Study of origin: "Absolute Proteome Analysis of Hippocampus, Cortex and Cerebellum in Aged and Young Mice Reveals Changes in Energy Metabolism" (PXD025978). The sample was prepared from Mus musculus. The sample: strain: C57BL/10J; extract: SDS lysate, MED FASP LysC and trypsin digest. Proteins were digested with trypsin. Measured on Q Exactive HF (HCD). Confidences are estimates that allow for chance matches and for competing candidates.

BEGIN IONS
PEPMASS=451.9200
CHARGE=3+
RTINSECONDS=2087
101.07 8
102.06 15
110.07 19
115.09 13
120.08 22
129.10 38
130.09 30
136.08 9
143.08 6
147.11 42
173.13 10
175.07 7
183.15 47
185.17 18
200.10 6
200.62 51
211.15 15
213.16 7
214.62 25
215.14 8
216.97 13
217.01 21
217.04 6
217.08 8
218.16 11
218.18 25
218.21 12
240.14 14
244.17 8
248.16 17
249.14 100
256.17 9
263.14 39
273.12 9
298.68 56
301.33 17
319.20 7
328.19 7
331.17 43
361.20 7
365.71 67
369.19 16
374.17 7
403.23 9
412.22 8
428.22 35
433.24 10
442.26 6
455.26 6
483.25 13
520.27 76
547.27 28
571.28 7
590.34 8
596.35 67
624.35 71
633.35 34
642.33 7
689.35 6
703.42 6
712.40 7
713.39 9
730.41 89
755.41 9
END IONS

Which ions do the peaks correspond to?
147.11 y(1) +K, 248.16 y(2) +T, 319.20 y(3) +A, 433.24 y(4) +N, 520.27 y(5) +S, 633.35 y(6) +I, 730.41 y(7) +P, 365.71 y(7) 2+, 175.07 b(2) +SS, 331.17 b(3) +R, 428.22 b(4) +P, 214.62 b(4) 2+, 263.14 b(5) 2+ +P, 624.35 b(6) +V, 361.20 b(7) 2+ +P, 129.10 y(1)-H2O, 130.09 y(1)-NH3, 712.40 y(7)-H2O, 713.39 y(7)-NH3, 596.35 a(6), 183.15 int. PI-CO, 211.15 int. PI, 273.12 int. SNA, 412.22 int. PISN, 483.25 int. PISNA

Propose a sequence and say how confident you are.
SSRPPVPISNATK
Match probability: 99%
Lower-ranked matches: none

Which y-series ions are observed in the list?
y1, y2, y3, y4, y5, y6 and y7.

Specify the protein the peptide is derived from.
Calmodulin-regulated spectrin-associated protein 1 (Camsap1, A2AHC3), residues 356 to 368.

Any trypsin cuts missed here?
Count: 0.